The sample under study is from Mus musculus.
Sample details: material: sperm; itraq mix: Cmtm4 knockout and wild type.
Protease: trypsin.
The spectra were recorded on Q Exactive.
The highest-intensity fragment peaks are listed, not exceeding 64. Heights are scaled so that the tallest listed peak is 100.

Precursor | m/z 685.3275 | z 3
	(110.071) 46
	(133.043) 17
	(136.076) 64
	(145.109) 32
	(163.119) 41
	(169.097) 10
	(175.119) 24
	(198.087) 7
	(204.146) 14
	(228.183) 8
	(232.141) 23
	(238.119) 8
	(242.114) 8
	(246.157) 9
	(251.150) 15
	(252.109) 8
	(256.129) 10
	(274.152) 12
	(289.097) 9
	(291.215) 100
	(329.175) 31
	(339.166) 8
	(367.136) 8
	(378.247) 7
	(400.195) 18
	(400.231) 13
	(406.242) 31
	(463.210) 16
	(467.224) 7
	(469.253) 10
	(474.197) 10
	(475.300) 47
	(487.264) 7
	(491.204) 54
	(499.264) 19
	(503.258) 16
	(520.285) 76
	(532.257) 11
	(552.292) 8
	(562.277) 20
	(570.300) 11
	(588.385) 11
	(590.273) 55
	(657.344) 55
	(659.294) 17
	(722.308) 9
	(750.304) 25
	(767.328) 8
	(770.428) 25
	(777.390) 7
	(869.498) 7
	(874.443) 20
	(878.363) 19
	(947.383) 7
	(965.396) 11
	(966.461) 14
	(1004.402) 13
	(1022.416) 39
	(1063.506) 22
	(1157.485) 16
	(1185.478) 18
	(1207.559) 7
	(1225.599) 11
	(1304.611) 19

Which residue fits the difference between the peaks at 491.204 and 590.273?
The spacing of 99.069 matches valine (V), whose residue mass is 99.068.

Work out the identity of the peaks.
immonium H 110.071 | immonium C(cam) 133.043 | immonium Y 136.076 | cleaved tag 145.109 | a1+ 246.157 | int. LH 251.150 | int. HN 252.109 | b1+ 274.152 | int. C(+57.02)Q 289.097 | y1+ 291.215 | y4++ 329.175 | int. HND 367.136 | y2+ 406.242 | a3+ 463.210 | b3+ 491.204 | y3-NH3+ 503.258 | y3+ 520.285 | a4+ 562.277 | b4+ 590.273 | y4+ 657.344 | a5+ 722.308 | b5+ 750.304 | y5+ 770.428 | y6+ 869.498 | b6+ 878.363 | b7-H2O+ 947.383 | b7+ 965.396 | b8-H2O+ 1004.402 | b8+ 1022.416 | a9+ 1157.485 | b9+ 1185.478

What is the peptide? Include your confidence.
{"(+144.10)-EGC(+57.02)VC(+57.02)QSGYVLHNDK(+144.10)": "99%"}

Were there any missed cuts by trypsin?
None were missed.

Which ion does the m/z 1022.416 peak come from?
The peak at m/z 1022.416 is assigned to b8+, which represents the first 8 residues (EGCVCQSG), charge 1+.

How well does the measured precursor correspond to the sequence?
That is an error of +0.3 ppm, since the calculated m/z is 685.3273.

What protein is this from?
Zonadhesin (Zan, O88799), residues 3097 to 3111; number of other genes with the same peptide: 1.